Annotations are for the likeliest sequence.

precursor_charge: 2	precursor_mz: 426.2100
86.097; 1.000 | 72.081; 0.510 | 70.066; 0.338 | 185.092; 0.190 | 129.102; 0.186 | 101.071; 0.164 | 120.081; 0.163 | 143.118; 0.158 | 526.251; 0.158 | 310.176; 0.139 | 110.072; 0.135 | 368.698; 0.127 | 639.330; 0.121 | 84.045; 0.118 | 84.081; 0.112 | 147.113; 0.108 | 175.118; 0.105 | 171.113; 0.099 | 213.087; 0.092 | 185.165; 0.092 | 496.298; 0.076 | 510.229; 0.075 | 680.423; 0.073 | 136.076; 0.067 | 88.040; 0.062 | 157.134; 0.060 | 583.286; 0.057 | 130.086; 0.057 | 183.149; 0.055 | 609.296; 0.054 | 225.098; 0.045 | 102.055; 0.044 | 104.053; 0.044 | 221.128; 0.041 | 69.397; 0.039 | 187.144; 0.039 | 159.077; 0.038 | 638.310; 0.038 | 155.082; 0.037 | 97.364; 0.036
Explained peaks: 147.113 y_1, 310.176 y_2, 526.251 y_4, 639.330 y_5, 368.698 y_6++, 213.087 b_2, 129.102 y_1-H2O, 130.086 y_1-NH3, 88.040 a_1, 185.092 a_2, 70.066 imm(P), 84.045 imm(E-H2O), 84.081 imm(K-NH3), 86.097 imm(L/I), 102.055 imm(E), 136.076 imm(Y)
First choice: DPLSEYK, probability 99%
Calculated monoisotopic mass: 850.4072 Da | Error: -2.1 ppm | Intensity explained: 57% | Backbone bonds with an ion: 5 of 6 | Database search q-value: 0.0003 | From protein: Protein translocase subunit SecA (secA, A1B592) | Location: 792-798 | Neutral mass: 850.405 Da

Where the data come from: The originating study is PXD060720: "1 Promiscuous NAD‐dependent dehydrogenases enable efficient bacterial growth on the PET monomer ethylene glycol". The biological source of the sample is Paracoccus denitrificans SD1. Recorded for this sample: material: cells. Protein cleavage by trypsin. How were the spectra acquired? On Orbitrap Exploris 480, using HCD.